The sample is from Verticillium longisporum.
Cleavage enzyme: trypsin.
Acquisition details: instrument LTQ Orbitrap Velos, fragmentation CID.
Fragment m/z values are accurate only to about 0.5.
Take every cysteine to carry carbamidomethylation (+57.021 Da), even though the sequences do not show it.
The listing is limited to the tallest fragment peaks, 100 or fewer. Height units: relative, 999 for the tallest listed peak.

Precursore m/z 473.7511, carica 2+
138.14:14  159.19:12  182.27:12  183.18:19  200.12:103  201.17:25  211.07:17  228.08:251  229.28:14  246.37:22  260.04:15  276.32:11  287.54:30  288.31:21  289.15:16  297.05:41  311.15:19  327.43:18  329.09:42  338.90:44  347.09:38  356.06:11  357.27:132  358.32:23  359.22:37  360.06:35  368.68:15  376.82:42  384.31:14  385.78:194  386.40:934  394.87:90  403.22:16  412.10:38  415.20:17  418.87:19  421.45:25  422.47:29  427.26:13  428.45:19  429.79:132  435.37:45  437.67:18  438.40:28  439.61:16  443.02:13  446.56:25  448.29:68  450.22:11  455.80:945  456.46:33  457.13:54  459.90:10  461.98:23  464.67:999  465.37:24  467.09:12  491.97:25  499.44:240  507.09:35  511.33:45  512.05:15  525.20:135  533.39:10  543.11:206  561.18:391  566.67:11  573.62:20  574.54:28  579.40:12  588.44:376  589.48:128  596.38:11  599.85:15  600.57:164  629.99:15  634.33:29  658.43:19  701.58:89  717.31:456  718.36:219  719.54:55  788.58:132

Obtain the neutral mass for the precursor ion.
945.488 Da, obtained as 2 × (m/z − 1.00728).

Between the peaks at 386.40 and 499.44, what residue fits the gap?
The gap equals 113.04 and corresponds to leucine or isoleucine (L/I), which has a residue mass of 113.08.

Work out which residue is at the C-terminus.
Arginine, symbol R.

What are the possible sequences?
SASTTIPGGR (confidence 99%)

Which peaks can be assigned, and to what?
386.40: y4
499.44: y5 +I
600.57: y6 +T
701.58: y7 +T
788.58: y8 +S
394.87: y8++
246.37: b3 +SAS
448.29: b5 +TT
464.67: precursor-H2O++